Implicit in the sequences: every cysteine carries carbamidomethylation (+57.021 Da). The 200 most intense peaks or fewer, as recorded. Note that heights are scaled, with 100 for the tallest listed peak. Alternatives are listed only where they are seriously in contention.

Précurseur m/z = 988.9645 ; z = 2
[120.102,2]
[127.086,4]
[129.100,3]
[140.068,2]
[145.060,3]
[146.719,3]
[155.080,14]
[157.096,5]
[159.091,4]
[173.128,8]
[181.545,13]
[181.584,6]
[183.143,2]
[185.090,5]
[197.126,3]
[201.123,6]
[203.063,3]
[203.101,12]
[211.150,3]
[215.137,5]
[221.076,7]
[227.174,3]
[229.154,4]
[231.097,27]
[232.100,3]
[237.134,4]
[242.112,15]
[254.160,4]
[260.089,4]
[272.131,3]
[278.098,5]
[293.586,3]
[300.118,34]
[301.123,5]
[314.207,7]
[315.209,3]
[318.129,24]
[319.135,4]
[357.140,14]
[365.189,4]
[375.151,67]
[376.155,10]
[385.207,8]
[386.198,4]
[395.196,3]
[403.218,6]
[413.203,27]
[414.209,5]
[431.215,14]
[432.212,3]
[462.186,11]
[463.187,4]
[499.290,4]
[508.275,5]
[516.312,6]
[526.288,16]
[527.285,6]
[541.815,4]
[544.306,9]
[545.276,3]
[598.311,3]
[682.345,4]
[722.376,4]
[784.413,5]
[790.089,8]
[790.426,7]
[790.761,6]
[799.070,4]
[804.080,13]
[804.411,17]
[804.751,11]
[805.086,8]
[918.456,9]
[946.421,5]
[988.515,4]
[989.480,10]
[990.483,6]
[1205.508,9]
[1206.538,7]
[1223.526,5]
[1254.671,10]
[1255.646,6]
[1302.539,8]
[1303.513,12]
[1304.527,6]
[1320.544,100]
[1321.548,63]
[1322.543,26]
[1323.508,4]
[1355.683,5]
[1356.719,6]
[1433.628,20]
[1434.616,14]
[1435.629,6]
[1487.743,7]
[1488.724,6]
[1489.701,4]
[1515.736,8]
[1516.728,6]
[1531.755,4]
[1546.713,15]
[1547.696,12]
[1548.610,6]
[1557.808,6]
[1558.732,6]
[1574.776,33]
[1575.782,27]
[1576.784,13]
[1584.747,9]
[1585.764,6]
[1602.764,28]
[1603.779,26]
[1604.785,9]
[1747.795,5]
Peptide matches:
1) TESILIPRQSETCSPGSD (99%)
Mods: only the fixed ones; Precursor error: -0.6 ppm; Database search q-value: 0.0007; Measured neutral mass: 1975.914 Da
Interpreted peaks:
- y2, 221.076
- y3, 278.098
- y4, 375.151
- y5, 462.186
- y12, 1320.544
- y13, 1433.628
- y14, 1546.713
- b2, 231.097
- b3, 318.129
- b4, 431.215
- b11, 1254.671
- b13, 1515.736
- b14, 1602.764
- y2-H2O, 203.063
- y3-H2O, 260.089
- y4-H2O, 357.140
- y12-H2O, 1302.539
- y12-NH3, 1303.513
- b3-H2O, 300.118
- b4-H2O, 413.203
- b5-H2O, 526.288
- b14-H2O, 1584.747
- a2, 203.101
- a4, 403.218
- a13, 1487.743
- a14, 1574.776
- internal PG-CO, 127.086
- internal GS, 145.060
- internal PG, 155.080
- internal SP-CO, 157.096
- internal SI-CO, 173.128
- internal SP, 185.090
- internal SI, 201.123
- internal IL, 227.174
- internal SPG, 242.112
- internal PR, 254.160
- internal SIL, 314.207
- b2 M+1, 232.100
- b3-H2O M+1, 301.123
- internal SIL M+1, 315.209
- b3 M+1, 319.135
- y4 M+1, 376.155
- b4-H2O M+1, 414.209
- y5 M+1, 463.187
- y12-NH3 M+1, 1304.527
- y12 M+1, 1321.548
- y12 M+2, 1322.543
- b13 M+1, 1516.728
- a14 M+1, 1575.782
- a14 M+2, 1576.784
- b14-H2O M+1, 1585.764
- b14 M+1, 1603.779
- b14 M+2, 1604.785

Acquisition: Organism: Homo sapiens. Sample details: material: tear fluid; extract: endogenous peptides (10 kDa filtrate). Protease digestion: not performed. Which instrument and fragmentation? Orbitrap Eclipse and HCD.